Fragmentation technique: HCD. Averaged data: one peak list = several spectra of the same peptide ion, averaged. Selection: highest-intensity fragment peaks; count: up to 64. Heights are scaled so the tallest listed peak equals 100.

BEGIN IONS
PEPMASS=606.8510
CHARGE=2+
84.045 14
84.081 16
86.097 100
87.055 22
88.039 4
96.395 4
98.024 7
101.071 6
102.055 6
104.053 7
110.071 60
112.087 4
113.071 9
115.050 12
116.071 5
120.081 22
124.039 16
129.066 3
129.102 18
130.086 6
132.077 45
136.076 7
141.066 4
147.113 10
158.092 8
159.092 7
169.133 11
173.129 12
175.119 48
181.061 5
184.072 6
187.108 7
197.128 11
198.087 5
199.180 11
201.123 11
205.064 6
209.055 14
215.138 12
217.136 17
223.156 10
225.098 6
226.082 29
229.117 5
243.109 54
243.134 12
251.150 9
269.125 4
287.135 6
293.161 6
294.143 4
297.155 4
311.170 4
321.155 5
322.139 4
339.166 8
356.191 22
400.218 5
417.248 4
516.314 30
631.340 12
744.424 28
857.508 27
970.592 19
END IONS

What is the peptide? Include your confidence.
NQLIIDVLER (99%)

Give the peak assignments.
imm E-H2O at 84.045 | imm L/I at 86.097 | a1 at 87.055 | imm D at 88.039 | imm Q at 101.071 | imm E at 102.055 | imm R-NH3 at 112.087 | y1-NH3 at 158.092 | y1 at 175.119 | ID-CO internal at 201.123 | LE-CO internal at 215.138 | b2-H2O at 225.098 | b2-NH3 at 226.082 | ID internal at 229.117 | b2 at 243.109 | LE internal at 243.134 | y2-NH3 at 287.135 | b3-NH3 at 339.166 | b3 at 356.191 | y3-NH3 at 400.218 | y3 at 417.248 | y4 at 516.314 | y5 at 631.340 | y6 at 744.424 | y7 at 857.508 | y8 at 970.592

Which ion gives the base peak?
Identity of m/z 86.097: imm L/I - the immonium ion of leucine or isoleucine.

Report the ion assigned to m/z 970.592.
It is y8 at m/z 970.592: the last 8 residues (LIIDVLER), charge 1+.